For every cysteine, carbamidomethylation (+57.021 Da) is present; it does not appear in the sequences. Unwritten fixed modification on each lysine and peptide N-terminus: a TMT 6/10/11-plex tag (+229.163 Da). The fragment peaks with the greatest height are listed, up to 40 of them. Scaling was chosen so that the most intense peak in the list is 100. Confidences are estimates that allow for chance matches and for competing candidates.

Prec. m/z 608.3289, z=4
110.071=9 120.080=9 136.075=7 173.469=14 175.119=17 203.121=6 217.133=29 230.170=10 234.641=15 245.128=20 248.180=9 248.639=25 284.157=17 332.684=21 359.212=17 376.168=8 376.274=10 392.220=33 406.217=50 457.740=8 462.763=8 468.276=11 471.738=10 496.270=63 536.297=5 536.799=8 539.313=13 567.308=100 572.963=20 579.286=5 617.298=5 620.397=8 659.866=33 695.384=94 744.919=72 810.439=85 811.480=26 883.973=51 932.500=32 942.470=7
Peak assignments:
ion	m/z
y1 +R	175.119
y7	811.480
y11^2	659.866
y12^2 +A	695.384
y13^2 +V	744.919
y14^2 +M	810.439
y15^2 +F	883.973
y16^2 +P	932.500
b1 +E	359.212
b2 +H	496.270
b2^2	248.639
b3 +A	567.308
b3^2	284.157
b4^2 +P	332.684
b5^2 +F	406.217
b6 +M	942.470
b6^2	471.738
b13^3	572.963
a2	468.276
a3	539.313
internal PF-CO	217.133
internal PF	245.128
internal PFM	376.168
immonium H	110.071
immonium F	120.080
immonium Y	136.075
tag ion	230.170
Proposed peptides:
1. EHAPFMVATYSRPPPVFVR - secure, 99%
Elemental formula: C111[13C]4H173N28[15N]O27S
Calculated mass: 2429.2881 Da
Bonds covered: 11 of 18
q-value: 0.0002
Precursor neutral mass: 2429.286 Da
Order taken from the database: T9-R12, P14-V18

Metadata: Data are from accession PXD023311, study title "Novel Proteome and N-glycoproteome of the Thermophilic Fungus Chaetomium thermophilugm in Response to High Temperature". Organism: Thermochaetoides thermophila. Recorded for this sample: strain: CGMCC 3.17990; material: mycelium; medium: CCM medium; time: 3 days growth; temperature: 30, 50 and 55 °C mixed in one TMT set; fraction: 14. The digest was prepared with trypsin. Spectra from Q Exactive Plus, fragmentation method HCD.